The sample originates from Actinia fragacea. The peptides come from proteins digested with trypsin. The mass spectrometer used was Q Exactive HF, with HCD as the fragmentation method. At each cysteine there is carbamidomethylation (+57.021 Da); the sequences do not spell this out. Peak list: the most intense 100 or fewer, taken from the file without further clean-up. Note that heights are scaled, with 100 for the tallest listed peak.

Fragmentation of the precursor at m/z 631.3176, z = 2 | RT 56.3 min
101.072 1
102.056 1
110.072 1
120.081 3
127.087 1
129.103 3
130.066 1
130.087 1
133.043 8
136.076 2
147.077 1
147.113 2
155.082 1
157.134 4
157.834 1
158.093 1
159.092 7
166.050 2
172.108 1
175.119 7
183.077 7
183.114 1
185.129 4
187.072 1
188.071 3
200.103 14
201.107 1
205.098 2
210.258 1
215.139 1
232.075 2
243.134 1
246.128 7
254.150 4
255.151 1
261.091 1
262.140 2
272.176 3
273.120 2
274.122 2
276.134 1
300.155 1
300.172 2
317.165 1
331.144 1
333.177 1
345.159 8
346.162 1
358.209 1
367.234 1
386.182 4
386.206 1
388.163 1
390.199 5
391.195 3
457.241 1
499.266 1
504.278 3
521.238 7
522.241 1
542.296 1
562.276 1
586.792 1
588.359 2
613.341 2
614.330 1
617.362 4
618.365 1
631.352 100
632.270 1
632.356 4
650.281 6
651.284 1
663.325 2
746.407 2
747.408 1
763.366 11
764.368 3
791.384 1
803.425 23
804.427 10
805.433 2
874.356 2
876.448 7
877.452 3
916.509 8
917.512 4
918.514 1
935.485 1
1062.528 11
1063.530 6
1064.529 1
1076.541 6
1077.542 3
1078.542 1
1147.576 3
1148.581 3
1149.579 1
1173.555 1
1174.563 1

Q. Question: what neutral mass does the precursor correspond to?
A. 1260.621 Da, calculated as (m/z − 1.00728) × 2.

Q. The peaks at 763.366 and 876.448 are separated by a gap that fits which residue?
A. That is a gap of 113.082, so it matches leucine or isoleucine (L/I) (residue mass 113.084).

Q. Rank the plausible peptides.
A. AQWLLEMGADK
Confidence in the match: high, 99%

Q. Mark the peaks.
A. 101.07 is imm Q, 102.06 is imm E, 129.10 is y1-H2O, 130.09 is y1-NH3, 147.11 is y1, 159.09 is imm W, 172.11 is a2, 183.08 is b2-NH3, 200.10 is b2, 201.11 is b2 M+1, 262.14 is y2, 333.18 is y3, 386.18 is b3, 390.20 is y4, 499.27 is b4, 521.24 is y5, 522.24 is y5 M+1, 542.30 is int. WLLE, 586.79 is y10-H2O++, 650.28 is y6, 651.28 is y6 M+1, 763.37 is y7, 764.37 is y7 M+1, 876.45 is y8, 877.45 is y8 M+1, 1062.53 is y9, 1063.53 is y9 M+1, 1064.53 is y9 M+2, 1173.56 is y10-NH3, 1174.56 is y10-NH3 M+1

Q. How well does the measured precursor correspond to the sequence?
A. theoretical_mz=631.3159; error=+2.7 ppm.

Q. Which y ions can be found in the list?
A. y1, y2, y3, y4, y5, y6, y7, y8 and y9.

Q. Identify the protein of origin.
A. Myotrophin-like (LOC116307112, A0A6P8J7P5, Actinia tenebrosa), residues 83 to 93.

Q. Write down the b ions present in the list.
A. b2, b3 and b4.